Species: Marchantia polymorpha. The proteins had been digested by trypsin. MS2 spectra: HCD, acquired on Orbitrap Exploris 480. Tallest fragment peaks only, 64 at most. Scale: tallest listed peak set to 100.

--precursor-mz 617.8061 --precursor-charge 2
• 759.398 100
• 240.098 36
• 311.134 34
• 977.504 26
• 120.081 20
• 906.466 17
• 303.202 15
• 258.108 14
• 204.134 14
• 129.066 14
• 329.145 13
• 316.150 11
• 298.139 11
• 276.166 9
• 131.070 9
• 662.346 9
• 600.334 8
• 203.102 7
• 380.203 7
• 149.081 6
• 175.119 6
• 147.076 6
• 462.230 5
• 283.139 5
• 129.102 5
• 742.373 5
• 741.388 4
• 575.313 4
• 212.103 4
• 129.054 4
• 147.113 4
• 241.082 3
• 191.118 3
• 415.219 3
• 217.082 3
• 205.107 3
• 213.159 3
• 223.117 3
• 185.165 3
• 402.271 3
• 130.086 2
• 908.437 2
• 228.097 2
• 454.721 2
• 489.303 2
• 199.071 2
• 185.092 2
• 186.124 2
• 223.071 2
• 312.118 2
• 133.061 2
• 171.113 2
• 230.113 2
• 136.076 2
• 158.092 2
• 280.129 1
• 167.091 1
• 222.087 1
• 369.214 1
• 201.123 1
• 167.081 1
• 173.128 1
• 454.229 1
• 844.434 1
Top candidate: EQAFPSLGETR
Assignment confidence: very strong, 99%
Modifications: none
Molecular formula: C53H83N15O19
Monoisotopic mass: 1233.5990 Da
Precursor error: -1.1 ppm
Cleavages seen: 8 of 10
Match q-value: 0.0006
Order not fixed by the main ion series: E1-Q2, G8-E9
Assignments: y_1 (175.12); y_2 (276.17); y_4 (462.23); y_5 (575.31); y_6 (662.35); y_7 (759.40); y_7^2+ (380.20); y_8 (906.47); y_9 (977.50); b_2 (258.11); b_3 (329.15); y_1-17 (158.09); y_7-18 (741.39); y_7-17 (742.37); b_2-18 (240.10); b_2-17 (241.08); b_3-18 (311.13); b_3-17 (312.12); a_2 (230.11); internal PS-18 (167.08); internal LG (171.11); internal SL-28 (173.13); internal PS (185.09); internal SL (201.12); immonium F (120.08)